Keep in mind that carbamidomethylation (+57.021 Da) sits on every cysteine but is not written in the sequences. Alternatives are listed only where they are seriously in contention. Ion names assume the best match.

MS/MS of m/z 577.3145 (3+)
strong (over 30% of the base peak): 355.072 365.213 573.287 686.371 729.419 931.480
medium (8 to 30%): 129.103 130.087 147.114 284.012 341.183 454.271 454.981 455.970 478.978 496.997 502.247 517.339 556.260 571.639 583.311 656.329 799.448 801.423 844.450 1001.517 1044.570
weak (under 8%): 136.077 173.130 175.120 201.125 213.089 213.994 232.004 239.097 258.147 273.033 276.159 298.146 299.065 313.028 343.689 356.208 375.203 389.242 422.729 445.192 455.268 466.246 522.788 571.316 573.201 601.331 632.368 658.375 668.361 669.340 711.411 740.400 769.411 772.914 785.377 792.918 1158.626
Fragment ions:
129.10: y1-H2O
130.09: y1-NH3
147.11: y1
173.13: internal LS-CO
201.13: internal LS
213.09: internal DP
258.15: y2-H2O
276.16: y2
341.18: internal PDK
343.69: b8++
356.21: y6-H2O++
365.21: y6++
389.24: y3
422.73: y7++
454.27: internal PDKI
466.25: y8++
502.25: b6
517.34: y4
522.79: y9++
556.26: b7-NH3
571.32: p-H2O+++
571.64: p-NH3+++
573.29: b7
583.31: internal PDKIE
632.37: y5
658.38: a8
668.36: b8-H2O
669.34: b8-NH3
686.37: b8
711.41: y6-H2O
729.42: y6
772.91: y15++
792.92: y16-NH3++
799.45: b9
801.42: y16++
844.45: y7
931.48: y8
1001.52: b11
1044.57: y9
Plausible peptides:
  KGGMGAALLSDPDKIEK: very high, 99%
Mods: none
Chemical formula: C74H128N20O25S
Monoisotopic mass: 1728.9080 Da
Explained intensity: 80%
Cleavages seen: 13 of 16
Protein match: tRNA-dihydrouridine(20) synthase [NAD(P)+]-like (DUS2, Q9NX74)
Precursor neutral mass: 1728.922 Da
Order not fixed by the main ion series: G3-A6

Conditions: The origin of the sample is Homo sapiens. Fragmented using HCD.